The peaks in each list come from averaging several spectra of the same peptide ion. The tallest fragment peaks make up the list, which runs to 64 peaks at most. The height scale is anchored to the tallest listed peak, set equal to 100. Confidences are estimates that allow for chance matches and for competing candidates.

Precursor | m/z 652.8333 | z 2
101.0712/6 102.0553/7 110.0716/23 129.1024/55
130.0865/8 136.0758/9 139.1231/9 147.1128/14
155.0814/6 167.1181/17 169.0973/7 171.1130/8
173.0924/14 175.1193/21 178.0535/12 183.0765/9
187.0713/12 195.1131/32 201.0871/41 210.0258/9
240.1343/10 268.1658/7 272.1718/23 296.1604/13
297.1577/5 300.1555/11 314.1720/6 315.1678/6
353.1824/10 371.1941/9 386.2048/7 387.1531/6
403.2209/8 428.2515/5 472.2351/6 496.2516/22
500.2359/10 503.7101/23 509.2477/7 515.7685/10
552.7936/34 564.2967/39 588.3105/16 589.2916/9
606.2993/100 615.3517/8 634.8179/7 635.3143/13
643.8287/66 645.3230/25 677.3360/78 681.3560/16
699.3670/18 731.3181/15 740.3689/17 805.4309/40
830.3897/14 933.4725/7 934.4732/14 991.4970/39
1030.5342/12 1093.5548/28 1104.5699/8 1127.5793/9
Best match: EALGEKAPYNGR, 99%
Modifications: none
Calculated monoisotopic mass: 1303.6521 Da
Matched intensity: 59%
Cleavages seen: 9 of 11
Protein match: Enolase (eno, P0A6P9)
Position in protein: 414-425
Fragment ions: 102.0553 (a(1)) | 136.0758 (Imm-Y) | 169.0973 (AP internal) | 171.1130 (LG internal) | 173.0924 (a(2)) | 175.1193 (y(1)) | 183.0765 (b(2)-H2O) | 187.0713 (GE internal) | 201.0871 (b(2)) | 296.1604 (b(3)-H2O) | 297.1577 (GEK-H2O internal) | 300.1555 (LGE internal) | 314.1720 (b(3)) | 315.1678 (GEK internal) | 353.1824 (b(4)-H2O) | 371.1941 (b(4)) | 386.2048 (GEKA internal) | 403.2209 (y(7)++) | 428.2515 (LGEK internal) | 472.2351 (a(5)) | 496.2516 (y(9)++) | 500.2359 (b(5)) | 509.2477 (y(4)) | 552.7936 (y(10)++) | 588.3105 (y(11)++) | 606.2993 (y(5)) | 643.8287 (precursor-H2O++) | 677.3360 (y(6)) | 681.3560 (b(7)-H2O) | 699.3670 (b(7)) | 805.4309 (y(7)) | 934.4732 (y(8)) | 991.4970 (y(9)) | 1104.5699 (y(10))

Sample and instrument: Derived from Escherichia coli. Spectra were acquired by HCD fragmentation.